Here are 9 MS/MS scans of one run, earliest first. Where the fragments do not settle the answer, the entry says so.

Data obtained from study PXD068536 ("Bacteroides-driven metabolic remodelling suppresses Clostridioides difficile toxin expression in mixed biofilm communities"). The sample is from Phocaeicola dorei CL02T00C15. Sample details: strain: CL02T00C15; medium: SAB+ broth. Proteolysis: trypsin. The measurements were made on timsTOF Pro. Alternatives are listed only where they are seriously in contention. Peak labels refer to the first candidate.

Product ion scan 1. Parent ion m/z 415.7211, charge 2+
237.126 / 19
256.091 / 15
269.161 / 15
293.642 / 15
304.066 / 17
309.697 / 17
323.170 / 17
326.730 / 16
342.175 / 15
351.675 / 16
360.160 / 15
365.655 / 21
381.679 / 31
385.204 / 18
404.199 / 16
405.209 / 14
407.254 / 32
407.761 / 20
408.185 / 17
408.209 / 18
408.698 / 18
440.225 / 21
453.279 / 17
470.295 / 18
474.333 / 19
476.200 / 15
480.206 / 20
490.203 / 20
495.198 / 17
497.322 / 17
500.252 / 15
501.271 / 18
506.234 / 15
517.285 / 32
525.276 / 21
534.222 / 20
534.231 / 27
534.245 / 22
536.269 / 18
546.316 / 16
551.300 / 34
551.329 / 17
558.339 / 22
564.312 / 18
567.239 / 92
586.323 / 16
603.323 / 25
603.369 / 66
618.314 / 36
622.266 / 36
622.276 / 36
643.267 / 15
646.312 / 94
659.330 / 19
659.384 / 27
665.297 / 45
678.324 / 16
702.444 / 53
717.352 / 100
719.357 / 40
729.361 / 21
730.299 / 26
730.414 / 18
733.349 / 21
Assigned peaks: none made
Matches: no reliable match

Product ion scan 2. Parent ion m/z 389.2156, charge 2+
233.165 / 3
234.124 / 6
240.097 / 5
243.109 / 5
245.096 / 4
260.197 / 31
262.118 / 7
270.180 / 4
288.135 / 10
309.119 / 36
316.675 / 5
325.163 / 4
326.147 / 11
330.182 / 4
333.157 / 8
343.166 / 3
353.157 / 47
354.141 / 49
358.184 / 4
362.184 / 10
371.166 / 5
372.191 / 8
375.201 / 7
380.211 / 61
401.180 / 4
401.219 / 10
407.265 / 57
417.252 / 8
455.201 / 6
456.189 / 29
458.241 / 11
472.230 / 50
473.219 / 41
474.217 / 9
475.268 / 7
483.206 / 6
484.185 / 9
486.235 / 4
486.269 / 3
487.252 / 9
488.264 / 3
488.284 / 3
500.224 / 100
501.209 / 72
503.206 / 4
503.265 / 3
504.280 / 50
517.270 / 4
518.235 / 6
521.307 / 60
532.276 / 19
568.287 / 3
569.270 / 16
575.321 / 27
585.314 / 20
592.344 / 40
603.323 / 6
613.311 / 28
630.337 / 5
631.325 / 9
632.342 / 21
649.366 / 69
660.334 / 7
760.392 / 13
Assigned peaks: none made
Matches: unidentified

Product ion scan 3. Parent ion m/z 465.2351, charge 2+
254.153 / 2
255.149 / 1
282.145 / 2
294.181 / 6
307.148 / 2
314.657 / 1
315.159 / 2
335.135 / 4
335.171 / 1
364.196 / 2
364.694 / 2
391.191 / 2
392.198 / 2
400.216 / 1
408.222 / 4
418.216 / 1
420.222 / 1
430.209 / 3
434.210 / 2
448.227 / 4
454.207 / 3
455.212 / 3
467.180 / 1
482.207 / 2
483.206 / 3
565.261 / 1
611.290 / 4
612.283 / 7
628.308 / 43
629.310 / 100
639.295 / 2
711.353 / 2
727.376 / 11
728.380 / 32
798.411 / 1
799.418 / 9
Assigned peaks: none made
Matches: unidentified

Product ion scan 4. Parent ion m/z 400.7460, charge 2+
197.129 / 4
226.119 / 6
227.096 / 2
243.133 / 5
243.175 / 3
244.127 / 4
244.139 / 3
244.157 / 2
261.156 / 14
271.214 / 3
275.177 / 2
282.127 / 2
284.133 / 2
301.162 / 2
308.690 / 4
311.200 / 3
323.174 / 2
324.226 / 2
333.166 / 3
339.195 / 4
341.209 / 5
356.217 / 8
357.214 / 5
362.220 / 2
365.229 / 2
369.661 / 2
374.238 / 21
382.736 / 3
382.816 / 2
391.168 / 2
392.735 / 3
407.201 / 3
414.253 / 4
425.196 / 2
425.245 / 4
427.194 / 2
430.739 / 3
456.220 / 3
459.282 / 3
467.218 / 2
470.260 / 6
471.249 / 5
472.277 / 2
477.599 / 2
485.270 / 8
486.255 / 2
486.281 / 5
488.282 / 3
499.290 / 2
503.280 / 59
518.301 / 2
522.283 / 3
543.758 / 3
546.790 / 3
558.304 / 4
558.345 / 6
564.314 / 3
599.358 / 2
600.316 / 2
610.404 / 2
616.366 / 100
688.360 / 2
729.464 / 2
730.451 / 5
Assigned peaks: 261.156 y(2); 374.238 y(3); 503.280 y(4); 616.366 y(5); 308.690 y(5)²⁺; 729.464 y(6); 365.229 y(6)²⁺; 244.127 y(2)-NH3; 357.214 y(3)-NH3; 485.270 y(4)-H2O; 486.255 y(4)-NH3; 356.217 y(6)-H2O²⁺; 243.133 int(IE); 470.260 int(IELN)
Matches:
- ALIELNK	strong, 90%
Modifications: none
Precursor error: -3.6 ppm
Share of listed intensity explained: 62%

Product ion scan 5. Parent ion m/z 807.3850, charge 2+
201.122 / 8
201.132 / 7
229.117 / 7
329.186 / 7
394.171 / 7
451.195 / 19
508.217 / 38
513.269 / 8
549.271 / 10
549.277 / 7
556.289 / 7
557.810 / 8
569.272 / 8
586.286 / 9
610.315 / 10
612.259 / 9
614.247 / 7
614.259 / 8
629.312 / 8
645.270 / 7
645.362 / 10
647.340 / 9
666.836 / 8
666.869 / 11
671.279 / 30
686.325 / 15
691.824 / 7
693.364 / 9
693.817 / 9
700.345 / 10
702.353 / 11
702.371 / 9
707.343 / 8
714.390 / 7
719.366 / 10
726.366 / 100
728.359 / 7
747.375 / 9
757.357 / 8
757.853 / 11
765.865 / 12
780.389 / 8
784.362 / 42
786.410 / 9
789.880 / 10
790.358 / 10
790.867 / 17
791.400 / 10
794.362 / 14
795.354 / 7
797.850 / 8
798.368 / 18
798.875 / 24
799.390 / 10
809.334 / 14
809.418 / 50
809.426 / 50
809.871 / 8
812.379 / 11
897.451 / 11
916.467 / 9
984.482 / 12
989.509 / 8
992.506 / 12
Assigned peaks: none made
Matches: unknown

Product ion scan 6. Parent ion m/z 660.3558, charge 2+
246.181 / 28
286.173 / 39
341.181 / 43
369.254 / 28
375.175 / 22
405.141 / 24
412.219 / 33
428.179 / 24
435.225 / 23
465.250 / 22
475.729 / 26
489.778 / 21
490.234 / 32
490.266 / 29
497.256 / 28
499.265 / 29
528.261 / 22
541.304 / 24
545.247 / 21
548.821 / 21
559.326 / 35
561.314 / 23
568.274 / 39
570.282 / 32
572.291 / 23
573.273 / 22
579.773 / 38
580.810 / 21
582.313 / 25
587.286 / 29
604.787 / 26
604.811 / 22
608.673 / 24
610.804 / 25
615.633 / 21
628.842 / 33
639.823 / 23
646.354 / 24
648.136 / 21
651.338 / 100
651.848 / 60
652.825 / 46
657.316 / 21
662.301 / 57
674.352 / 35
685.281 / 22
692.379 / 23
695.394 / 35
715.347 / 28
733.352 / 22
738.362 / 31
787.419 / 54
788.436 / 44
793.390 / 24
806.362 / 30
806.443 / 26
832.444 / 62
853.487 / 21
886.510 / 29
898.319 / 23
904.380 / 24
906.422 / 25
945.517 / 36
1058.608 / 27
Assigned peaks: none made
Matches: unknown

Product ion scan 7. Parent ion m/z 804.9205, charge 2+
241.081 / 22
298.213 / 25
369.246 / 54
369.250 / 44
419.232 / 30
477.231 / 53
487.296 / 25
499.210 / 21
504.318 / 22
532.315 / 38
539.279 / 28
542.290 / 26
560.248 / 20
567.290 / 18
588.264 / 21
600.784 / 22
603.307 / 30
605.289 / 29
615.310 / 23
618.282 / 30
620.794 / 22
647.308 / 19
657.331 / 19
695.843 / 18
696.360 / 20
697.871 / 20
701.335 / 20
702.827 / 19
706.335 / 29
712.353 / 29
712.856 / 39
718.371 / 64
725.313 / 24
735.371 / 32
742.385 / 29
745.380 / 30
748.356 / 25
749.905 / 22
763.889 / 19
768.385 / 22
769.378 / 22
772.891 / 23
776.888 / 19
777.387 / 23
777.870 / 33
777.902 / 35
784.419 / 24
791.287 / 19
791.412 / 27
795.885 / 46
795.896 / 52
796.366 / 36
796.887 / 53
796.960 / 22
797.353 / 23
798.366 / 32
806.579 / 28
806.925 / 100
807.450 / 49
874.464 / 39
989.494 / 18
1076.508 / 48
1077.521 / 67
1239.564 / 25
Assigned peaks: none made
Matches: no peptide assigned
Several fragments fit a peptide of similar m/z: LAIAYSDGVIQNSEK [z=2] - 298.213 b(3); 369.250 b(4); 477.231 y(4); 532.315 b(5); 605.289 y(5); 718.371 y(6); 874.464 y(8); 989.494 y(9)

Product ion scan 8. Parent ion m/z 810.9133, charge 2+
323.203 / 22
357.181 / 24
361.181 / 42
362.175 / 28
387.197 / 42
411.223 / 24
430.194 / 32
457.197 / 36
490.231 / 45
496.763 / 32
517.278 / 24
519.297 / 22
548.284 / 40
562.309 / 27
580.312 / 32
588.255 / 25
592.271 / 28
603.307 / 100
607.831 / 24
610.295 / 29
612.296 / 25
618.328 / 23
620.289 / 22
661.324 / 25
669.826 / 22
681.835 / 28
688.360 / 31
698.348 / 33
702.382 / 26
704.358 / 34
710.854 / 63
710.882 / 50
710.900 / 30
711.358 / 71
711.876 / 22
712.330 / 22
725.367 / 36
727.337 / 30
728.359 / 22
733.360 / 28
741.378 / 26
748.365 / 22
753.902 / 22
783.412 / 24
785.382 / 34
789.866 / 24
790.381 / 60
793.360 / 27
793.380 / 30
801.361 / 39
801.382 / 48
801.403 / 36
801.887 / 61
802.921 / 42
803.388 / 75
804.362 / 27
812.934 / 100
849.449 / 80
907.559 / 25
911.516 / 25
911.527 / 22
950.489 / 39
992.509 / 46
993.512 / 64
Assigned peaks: none made
Matches: not identified
Several fragments fit a peptide of similar m/z: EAIDNQTFVLEADR [z=2] - 361.181 y(3); 603.307 y(5); 702.382 y(6); 849.449 y(7); 950.489 y(8)

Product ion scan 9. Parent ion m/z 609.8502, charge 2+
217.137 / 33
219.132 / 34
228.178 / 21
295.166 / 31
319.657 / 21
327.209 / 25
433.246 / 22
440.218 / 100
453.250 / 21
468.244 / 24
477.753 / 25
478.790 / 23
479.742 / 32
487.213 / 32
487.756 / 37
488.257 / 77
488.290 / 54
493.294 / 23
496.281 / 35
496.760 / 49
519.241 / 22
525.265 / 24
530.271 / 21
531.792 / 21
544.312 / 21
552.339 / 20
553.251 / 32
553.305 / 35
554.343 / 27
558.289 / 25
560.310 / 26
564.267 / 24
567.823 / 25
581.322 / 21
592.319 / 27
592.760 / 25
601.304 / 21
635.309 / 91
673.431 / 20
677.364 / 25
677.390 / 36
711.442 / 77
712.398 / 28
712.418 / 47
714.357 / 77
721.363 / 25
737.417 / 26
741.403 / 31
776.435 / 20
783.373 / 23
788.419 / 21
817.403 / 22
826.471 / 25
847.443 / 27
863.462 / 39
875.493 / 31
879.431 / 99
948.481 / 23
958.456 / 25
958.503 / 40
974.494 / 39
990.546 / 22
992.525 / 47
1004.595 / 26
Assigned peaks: none made
Matches: no reliable match